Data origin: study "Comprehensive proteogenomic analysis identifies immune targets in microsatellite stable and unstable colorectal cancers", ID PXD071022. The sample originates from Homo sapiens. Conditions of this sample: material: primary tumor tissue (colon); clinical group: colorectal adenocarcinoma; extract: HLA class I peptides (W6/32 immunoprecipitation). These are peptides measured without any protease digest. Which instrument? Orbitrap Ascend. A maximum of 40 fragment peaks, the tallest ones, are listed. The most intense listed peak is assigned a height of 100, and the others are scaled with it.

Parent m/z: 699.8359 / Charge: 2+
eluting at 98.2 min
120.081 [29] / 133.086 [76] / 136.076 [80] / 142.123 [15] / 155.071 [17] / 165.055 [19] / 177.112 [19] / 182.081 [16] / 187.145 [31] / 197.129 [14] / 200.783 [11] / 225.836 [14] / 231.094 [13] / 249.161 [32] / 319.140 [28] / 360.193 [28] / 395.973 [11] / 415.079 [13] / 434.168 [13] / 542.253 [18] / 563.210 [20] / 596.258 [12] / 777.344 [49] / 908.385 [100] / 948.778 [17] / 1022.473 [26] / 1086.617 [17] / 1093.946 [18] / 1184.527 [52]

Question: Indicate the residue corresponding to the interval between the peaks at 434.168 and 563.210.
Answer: It works out to 129.042, which fits glutamate (E) (residue mass 129.043).

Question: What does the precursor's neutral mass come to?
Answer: In daltons, 1397.657, from (m/z − 1.00728) × 2.

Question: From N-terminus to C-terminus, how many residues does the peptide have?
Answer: Residue count: 11.

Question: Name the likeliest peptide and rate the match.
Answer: ITYLMTLEDHY
Certainty: confident, 99%

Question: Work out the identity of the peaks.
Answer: Imm-Y at 136.08, y1 at 182.08, a2 at 187.15, b2-18 at 197.13, y2 at 319.14, b3-18 at 360.19, y3 at 434.17, y4 at 563.21, y6 at 777.34, y7 at 908.39, y9 at 1184.53

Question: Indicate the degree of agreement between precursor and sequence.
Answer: From the calculated m/z, 699.8341, an error of +2.5 ppm follows.

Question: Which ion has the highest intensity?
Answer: That's y7 at m/z 908.385, in other words the last 7 residues (MTLEDHY), charge 1+.

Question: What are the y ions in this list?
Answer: y1, y2, y3, y4, y6, y7 and y9.

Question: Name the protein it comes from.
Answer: 3',5'-cyclic-AMP phosphodiesterase 4D (PDE4D, Q08499), residues 445 to 455.